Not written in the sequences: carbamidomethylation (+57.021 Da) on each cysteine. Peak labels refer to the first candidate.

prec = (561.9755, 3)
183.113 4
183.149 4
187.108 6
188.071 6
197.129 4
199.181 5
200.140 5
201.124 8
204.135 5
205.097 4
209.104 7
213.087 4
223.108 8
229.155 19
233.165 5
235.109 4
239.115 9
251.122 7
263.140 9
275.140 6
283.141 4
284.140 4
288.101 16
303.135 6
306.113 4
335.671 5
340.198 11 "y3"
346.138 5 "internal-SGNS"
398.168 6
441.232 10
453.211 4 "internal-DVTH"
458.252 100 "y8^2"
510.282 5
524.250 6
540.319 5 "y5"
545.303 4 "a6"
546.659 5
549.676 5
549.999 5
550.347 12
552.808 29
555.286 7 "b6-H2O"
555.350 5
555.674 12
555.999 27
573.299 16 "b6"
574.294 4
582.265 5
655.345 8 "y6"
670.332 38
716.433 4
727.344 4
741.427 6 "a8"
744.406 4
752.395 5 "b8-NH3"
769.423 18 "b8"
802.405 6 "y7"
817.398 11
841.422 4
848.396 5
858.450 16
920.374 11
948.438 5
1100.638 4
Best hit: KVSGNSPVIFDVTHAL
Confidence in the match: highly likely
PTMs: none
Formula: C76H122N20O23
Theoretical neutral mass: 1682.8992 Da
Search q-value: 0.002
Peptide ends: one end was not made by the enzyme
Order taken from the database: K1-S6, P7-V8, V12-T13, H14-L16

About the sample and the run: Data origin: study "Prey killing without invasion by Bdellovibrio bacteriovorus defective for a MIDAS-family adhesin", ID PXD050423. Recorded for this sample: organism: Escherichia coli prey with Bdellovibrio bacteriovorus predator; strain: B. bacteriovorus HD100 Δbd0875 on E. coli S17-1; material: empty bdelloplasts enriched by Percoll gradient; genotype: predator deletion of bd0875 (MIDAS adhesin). Proteolysis was carried out with trypsin. MS instrument: Q Exactive | fragmentation: HCD.